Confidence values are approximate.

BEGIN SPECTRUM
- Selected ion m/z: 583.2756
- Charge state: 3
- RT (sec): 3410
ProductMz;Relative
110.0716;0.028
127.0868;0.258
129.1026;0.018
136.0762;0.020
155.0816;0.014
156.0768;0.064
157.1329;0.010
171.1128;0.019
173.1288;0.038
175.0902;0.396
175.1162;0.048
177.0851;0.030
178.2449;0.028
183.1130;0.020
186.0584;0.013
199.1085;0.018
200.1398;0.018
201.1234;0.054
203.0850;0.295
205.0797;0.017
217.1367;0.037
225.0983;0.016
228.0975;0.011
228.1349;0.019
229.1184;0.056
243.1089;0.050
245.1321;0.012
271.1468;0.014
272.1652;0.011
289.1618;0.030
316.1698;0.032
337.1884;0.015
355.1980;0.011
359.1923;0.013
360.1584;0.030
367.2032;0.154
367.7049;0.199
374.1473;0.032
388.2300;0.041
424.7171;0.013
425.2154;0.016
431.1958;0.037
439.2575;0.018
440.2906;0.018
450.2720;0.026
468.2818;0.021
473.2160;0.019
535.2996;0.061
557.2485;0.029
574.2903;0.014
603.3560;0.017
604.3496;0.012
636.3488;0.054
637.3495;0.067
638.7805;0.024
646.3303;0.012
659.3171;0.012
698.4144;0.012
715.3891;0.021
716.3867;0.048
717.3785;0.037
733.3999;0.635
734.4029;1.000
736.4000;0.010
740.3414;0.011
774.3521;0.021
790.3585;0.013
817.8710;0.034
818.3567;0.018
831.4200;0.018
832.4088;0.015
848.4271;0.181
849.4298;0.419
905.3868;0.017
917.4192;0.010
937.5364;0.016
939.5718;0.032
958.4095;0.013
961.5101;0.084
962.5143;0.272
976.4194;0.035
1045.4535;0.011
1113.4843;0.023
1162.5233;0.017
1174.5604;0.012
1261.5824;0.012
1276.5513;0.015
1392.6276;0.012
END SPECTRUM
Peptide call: ISSAIYHADSMVVMSH
Confidence: 90%
Modifications: none | Chemical formula: C75H118N20O24S2 | Theoretical neutral mass: 1746.8069 Da | Precursor error: -1.1 ppm | Bond coverage: 12 of 15 | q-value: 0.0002 | Neutral mass: 1746.805 Da | Order taken from the database: S3-A4, S10-V12
Annotation:
y1: 156.0768
y2: 243.1089
y3: 374.1473
y4: 473.2160
y7: 790.3585
y8: 905.3868
y9: 976.4194
y10: 1113.4843
y10(2+): 557.2485
y11: 1276.5513
y11(2+): 638.7805
y14(2+): 774.3521
y15(2+): 817.8710
b2: 201.1234
b4: 359.1923
y2-H2O: 225.0983
y9-H2O: 958.4095
b2-H2O: 183.1130
a2: 173.1288
immonium H: 110.0716
immonium Y: 136.0762

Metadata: Sample origin: Moorella thermoacetica ATCC 39073. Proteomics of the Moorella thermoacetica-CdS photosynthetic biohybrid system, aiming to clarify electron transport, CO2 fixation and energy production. Sample conditions: strain: ATCC 39073. Protease: trypsin. The measurements used Orbitrap Fusion Lumos as the mass spectrometer and HCD for fragmentation.